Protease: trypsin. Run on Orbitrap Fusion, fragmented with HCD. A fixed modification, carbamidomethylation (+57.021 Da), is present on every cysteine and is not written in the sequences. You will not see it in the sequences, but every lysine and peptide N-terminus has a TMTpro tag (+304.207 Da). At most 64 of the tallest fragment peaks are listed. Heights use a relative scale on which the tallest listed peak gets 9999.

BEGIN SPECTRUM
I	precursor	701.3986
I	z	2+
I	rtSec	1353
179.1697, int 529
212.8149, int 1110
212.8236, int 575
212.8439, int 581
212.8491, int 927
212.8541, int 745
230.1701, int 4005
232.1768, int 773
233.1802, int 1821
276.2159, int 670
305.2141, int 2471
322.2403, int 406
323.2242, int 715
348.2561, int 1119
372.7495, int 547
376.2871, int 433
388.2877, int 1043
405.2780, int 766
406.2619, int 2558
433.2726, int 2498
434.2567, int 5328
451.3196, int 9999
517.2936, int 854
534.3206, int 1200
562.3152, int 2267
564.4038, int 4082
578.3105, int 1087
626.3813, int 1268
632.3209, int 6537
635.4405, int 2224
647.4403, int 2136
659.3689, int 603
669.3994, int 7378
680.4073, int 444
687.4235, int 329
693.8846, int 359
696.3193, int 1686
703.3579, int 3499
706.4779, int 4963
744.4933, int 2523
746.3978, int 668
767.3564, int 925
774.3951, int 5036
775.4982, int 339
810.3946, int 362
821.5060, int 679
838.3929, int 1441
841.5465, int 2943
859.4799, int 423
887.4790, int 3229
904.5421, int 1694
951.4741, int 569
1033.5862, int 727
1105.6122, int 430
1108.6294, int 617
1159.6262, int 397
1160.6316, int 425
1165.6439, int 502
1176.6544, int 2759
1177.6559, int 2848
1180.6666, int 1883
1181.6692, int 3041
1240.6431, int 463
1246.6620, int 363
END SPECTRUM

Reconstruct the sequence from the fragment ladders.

A precursor at m/z 701.3986 with charge 2+ means a neutral mass of 1400.783 Da.

For the y series, read from the C-terminus and start from water plus a proton (19.018):
y1 451.3196: +432.3018 = K(+304.21)
y2 564.4038: +113.0842 = L/I
y3 635.4405: +71.0367 = A
y4 706.4779: +71.0374 = A
y5 821.5060: +115.0281 = D
Beyond the last y ion, up to the whole peptide (MH+): 580.28 = possibly E + M(+15.99), after taking off the terminal +304.21 (order not shown)

With a proton (1.007) as the starting point, the b ladder from the N-terminus reads:
b1 434.2567: +433.2494 = E with the terminal +304.21
b3 696.3193: +262.0626 = possibly D + M(+15.99), or M + M (order not shown)
b4 767.3564: +71.0371 = A
b5 838.3929: +71.0365 = A
b6 951.4741: +113.0812 = L/I
From the last b ion to the whole peptide (MH+, less water): 432.31 = K(+304.21)

Joining the ladders at b 434.2567 and y 821.5060: 147.03 = M(+15.99)

The matching peptide is EM(ox)DAALK; 1400.783 Da is its calculated mass. Caveat: nothing in these steps tells L from I.

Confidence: confident
Annotation:
305.2141	whole tag
406.2619	a1
434.2567	b1
451.3196	y1
517.2936	b2-CH4SO
564.4038	y2
632.3209	b3-CH4SO
635.4405	y3
669.3994	prec-CH4SO 2+
696.3193	b3
703.3579	b4-CH4SO
706.4779	y4
767.3564	b4
774.3951	b5-CH4SO
810.3946	a5
821.5060	y5
838.3929	b5
887.4790	b6-CH4SO
904.5421	y6-CH4SO
951.4741	b6